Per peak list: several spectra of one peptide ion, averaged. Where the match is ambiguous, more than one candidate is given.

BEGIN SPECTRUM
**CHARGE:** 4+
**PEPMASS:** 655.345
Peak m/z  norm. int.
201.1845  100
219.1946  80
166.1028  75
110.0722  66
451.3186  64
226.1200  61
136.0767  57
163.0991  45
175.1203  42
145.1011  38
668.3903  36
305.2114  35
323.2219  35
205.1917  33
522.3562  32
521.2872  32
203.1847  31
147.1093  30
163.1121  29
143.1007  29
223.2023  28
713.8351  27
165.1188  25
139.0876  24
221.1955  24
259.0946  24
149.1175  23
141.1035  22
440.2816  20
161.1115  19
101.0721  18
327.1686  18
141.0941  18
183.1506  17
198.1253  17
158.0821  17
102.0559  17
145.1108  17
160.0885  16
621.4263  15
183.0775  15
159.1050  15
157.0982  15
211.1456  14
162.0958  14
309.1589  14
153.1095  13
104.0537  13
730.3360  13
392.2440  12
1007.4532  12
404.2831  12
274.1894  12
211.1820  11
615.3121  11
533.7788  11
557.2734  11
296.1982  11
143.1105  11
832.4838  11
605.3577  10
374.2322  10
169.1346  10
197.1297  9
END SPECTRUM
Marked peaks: y1 (175.1203) | b1 (392.2440) | b2 (521.2872) | b7²⁺ (668.3903) | y5-CH4SO (615.3121) | y6-CH4SO (730.3360) | y8-CH4SO (1007.4532) | immonium E (102.0559) | immonium M (104.0537) | immonium Y (136.0767) | intact tag (305.2114)
Top candidate: [+304.2054]-SEPIK[+304.2054]GDVLNYDEVM[+15.9949]ER
Posterior probability: 0.90
Molecular formula: C99[13C]14H184N28[15N]2O38S
Monoisotopic mass: 2617.3519 Da
Share of listed intensity explained: 17%
Source protein: Formate acetyltransferase 1 (pflB, P09373)
Protein positions: 463-479
Organism: Escherichia coli

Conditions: The material is from Escherichia coli. The spectra were recorded with HCD fragmentation.